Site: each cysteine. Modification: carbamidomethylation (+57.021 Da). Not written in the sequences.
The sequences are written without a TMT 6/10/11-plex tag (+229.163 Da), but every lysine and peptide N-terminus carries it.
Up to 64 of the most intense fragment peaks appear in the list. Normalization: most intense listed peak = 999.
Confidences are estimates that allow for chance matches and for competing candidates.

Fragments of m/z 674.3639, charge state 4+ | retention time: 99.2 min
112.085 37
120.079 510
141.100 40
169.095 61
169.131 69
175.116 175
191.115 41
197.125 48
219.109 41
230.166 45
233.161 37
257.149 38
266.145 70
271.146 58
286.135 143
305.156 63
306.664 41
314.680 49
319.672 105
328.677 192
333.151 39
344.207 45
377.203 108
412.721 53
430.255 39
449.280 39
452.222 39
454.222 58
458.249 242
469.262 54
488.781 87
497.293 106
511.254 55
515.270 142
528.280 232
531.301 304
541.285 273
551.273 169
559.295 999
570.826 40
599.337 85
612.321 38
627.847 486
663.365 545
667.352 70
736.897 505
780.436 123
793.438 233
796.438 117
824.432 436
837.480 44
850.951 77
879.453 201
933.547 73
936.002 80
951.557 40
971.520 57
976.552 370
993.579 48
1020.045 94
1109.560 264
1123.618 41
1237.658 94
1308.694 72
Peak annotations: y1 +R = 175.116 | y5 = 528.280 | y9 = 993.579 | y9++ = 497.293 | y10++ +F = 570.826 | y11++ +G = 599.337 | y12++ +G = 627.847 | y13++ +A = 663.365 | y14++ +F = 736.897 | y15++ +L = 793.438 | y16++ +D = 850.951 | y17++ +G = 879.453 | y18++ +L = 936.002 | y19++ +A = 971.520 | y20++ +P = 1020.045 | b2 +GG = 344.207 | b3 +N = 458.249 | b4 +T = 559.295 | b7 +PPA = 824.432 | b10 +LGD = 1109.560 | y5-NH3 = 511.254 | y6-NH3 = 667.352 | y7-NH3 = 780.436 | y9-NH3 = 976.552 | y9-NH3++ = 488.781 | y10-NH3 = 1123.618 | y12-NH3 = 1237.658 | y13-NH3 = 1308.694 | b4-H2O = 541.285 | a3 = 430.255 | a4 = 531.301 | a7 = 796.438 | int(PA-CO) = 141.100 | int(PA) = 169.095 | int(PV-CO) = 169.131 | int(FA-CO) = 191.115 | int(PV) = 197.125 | int(FA) = 219.109 | int(PPA) = 266.145 | int(LGD) = 286.135 | int(FAGG) = 333.151 | int(PALGD) = 454.222 | int(PPALGD) = 551.273 | Imm-R-NH3 = 112.085 | Imm-F = 120.079 | intact tag = 230.166
Putative peptide: GGNTPPALGDLFAGGFPVLRPAGQR
Assignment confidence: 99%
Mods: only the fixed ones; Calculated monoisotopic mass: 2693.4605 Da; Precursor mass error: -12.6 ppm; Bond coverage: 17 of 24; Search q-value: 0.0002; From protein: WAS/WASL-interacting protein family member 3 (Wipf3, P0C7L0); Location: 103-127; Species: Mus musculus

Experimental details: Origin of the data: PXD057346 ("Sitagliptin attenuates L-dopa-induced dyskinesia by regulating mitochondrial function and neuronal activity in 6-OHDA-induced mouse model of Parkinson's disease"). Sample organism: Mus musculus. Experimental condition: run type: fraction series; material: striatum; mixed conditions: vehicle + L-dopa and sitagliptin + L-dopa; fraction: fraction 05. Digestion protease: trypsin. Fragment spectra were generated by HCD and measured on Orbitrap Exploris 240.